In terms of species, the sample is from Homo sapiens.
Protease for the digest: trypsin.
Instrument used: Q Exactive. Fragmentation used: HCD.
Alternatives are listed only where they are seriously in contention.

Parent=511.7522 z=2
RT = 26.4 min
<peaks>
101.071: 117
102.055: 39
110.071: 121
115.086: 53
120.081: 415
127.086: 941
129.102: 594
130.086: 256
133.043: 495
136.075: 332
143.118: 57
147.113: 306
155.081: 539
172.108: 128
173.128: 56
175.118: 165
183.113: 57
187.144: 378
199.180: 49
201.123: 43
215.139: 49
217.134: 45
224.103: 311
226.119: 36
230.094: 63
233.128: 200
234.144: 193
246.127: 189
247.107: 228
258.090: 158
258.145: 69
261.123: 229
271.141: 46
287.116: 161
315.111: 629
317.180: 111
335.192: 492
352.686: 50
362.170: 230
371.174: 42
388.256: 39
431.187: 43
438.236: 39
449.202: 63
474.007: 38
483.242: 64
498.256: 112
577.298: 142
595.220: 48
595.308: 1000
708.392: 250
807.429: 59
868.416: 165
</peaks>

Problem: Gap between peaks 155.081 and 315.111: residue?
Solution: Difference 160.030, in line with cysteine (C) with carbamidomethylation (residue mass 160.031).

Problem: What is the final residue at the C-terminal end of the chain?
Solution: Residue: lysine (K).

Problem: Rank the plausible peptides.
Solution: GPC[Carbamidomethyl]LPYTSK
Conf.: confident

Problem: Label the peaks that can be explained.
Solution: 595.308 [y5], 127.086 [a2], 315.111 [b3], 129.102 [y1-H2O], 155.081 [b2], 133.043 [immonium C(cam)], 335.192 [y3], 136.075 [immonium Y], 147.113 [y1], 130.086 [y1-NH3], 708.392 [y6], 362.170 [internal PYT], 261.123 [internal PY], 233.128 [internal PY-CO], 234.144 [y2], 868.416 [y7], 287.116 [a3], 258.090 [internal PC[Carbamidomethyl]], 577.298 [y5-H2O], 498.256 [y4], 317.180 [y3-H2O], 483.242 [y8²⁺], 449.202 [internal PYTS], 230.094 [internal PC[Carbamidomethyl]-CO], 371.174 [internal PC[Carbamidomethyl]L]

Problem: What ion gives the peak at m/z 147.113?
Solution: That peak, m/z 147.113, is y1: the last residue (K), charge 1+.

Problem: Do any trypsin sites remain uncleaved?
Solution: No.

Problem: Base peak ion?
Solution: What appears at m/z 595.308 is y5, namely the last 5 residues (PYTSK), charge 1+.